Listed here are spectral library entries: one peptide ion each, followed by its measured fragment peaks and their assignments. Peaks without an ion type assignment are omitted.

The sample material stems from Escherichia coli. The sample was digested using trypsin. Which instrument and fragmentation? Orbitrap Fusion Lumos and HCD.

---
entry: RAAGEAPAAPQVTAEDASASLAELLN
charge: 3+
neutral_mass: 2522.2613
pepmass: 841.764
mz: [226.119,246.146,556.285,560.301,601.820,610.825,637.339,710.867,724.377,768.379,795.414,803.898,847.413,873.928,917.441,926.449,973.985,1018.510,1020.524,1083.032,1119.597,1139.573,1196.116]
intensity: [138,210,145,223,110,200,241,124,151,94,999,160,84,122,93,98,107,101,136,305,151,318,199]
ann: ["int PQ","y2","b6","b12(2+)","b13-H2O(2+)","b13(2+)","b14-H2O(2+)","b15(2+)","b8","b16(2+)","b9","b17(2+)","b18(2+)","b19-H2O(2+)","b20-H2O(2+)","b20(2+)","b21-H2O(2+)","b22(2+)","b11","b23(2+)","b12","b24(2+)","b25(2+)"]
Confidence: 99%

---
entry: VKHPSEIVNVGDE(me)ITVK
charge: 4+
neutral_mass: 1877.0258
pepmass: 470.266
mz: [200.176,228.171,347.231,396.226,445.760,460.315,502.782,603.374,638.345,718.402,775.422,791.445]
intensity: [223,128,155,191,303,138,999,163,130,375,654,127]
ann: ["a2","b2","y3","b7(2+)","b8(2+)","y4","b9(2+)","y5","b12(2+)","y6","y7","b7"]
Confidence: 90%

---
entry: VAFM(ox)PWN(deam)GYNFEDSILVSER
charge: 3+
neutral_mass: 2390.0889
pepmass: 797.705
mz: [175.119,318.182,391.195,465.218,490.264,603.348,716.433,748.351,803.465,918.492,963.950,1047.535,1083.465,1194.605,1197.508,1657.674]
intensity: [124,280,409,404,576,999,210,161,230,481,189,321,108,119,200,149]
ann: ["y1","b3","y3","b4","y4","y5","y6","b6","y7","y8","y16(2+)","y9","b9","y10","b10","b14-H2O"]
Confidence: 90%